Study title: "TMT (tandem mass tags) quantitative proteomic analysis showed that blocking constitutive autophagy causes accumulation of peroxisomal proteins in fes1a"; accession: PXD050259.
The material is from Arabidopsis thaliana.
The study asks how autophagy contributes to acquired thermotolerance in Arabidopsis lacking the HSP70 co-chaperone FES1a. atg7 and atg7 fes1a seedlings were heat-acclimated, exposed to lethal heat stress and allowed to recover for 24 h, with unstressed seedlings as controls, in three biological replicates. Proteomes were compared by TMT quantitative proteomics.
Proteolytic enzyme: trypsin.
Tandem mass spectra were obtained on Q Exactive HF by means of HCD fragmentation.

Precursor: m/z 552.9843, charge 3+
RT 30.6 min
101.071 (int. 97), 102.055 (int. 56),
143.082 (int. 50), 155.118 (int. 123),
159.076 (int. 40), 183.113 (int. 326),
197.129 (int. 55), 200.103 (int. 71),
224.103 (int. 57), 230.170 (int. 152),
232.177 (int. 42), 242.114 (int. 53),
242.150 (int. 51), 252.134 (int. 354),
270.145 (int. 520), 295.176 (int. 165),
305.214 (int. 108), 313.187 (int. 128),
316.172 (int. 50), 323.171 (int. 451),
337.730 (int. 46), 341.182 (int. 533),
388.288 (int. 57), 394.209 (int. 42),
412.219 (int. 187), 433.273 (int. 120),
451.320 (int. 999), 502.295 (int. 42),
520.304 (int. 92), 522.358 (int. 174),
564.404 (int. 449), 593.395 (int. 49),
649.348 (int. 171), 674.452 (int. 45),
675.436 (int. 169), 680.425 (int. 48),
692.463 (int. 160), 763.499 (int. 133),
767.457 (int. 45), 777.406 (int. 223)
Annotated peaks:
101.07  imm Q
102.06  imm E
305.21  intact tag
433.27  b(1)
451.32  y(1)
502.30  b(2)-H2O
520.30  b(2)
522.36  y(2)
593.40  y(3)
649.35  b(3)
680.43  y(4)
767.46  y(5)
777.41  b(4)
Leading candidate: (+304.21)-QSEQLSSAAK(+304.21) (very strong, 99%)
Modified residues: a TMTpro tag on the N-terminus and a TMTpro tag on K10 | Elemental formula: C58[13C]14H123N15[15N]4O24 | Calculated mass: 1655.9339 Da | Intensity explained: 33% | Bond coverage: 9 of 9 | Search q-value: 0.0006 | Observed mass: 1655.931 Da | Order not fixed by the main ion series: none